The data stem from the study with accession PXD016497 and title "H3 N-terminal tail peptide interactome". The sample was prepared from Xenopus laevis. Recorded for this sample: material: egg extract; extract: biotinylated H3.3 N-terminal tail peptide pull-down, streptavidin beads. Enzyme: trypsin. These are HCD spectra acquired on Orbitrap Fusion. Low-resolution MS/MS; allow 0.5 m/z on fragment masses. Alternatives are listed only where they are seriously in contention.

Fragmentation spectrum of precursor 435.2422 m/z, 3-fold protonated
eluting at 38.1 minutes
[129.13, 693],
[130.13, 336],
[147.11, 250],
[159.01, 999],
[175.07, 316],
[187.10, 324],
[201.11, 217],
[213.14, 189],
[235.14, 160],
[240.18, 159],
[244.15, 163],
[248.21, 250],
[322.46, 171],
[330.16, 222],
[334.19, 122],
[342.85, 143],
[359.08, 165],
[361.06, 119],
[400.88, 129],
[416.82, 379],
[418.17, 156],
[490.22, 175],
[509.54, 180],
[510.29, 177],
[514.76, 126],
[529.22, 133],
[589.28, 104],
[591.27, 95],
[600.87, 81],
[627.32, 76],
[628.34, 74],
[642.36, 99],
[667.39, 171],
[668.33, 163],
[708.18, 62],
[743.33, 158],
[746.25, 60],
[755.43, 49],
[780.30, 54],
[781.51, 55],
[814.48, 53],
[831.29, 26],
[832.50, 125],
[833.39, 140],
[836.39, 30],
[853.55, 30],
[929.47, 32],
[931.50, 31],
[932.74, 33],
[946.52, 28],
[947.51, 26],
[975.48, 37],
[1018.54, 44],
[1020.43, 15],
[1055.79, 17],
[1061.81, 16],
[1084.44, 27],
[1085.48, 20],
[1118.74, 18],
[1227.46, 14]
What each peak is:
m/z 147.11: y1 +K
m/z 248.21: y2 +T
m/z 490.22: y4 +LE
m/z 589.28: y5 +V
m/z 240.18: y6+++ +K
m/z 832.50: y7 +D
m/z 416.82: y7++
m/z 931.50: y8 +V
m/z 1018.54: y9 +S
m/z 510.29: y9++
m/z 187.10: b2 +DA
m/z 814.48: b8
m/z 529.22: b10++ +LE
m/z 129.13: y1-H2O
m/z 159.01: a2
m/z 359.08: y6++ or y3-H2O
Potential peptides:
#1 DAVSVDKVLETK, probability 0.99
Mods: none
Monoisotopic mass: 1302.7031 Da
Precursor error: +1.3 ppm
Backbone bonds with an ion: 9 of 11
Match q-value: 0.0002
Observed mass: 1302.705 Da
Residues whose order the peaks leave open: D1-A2, L9-E10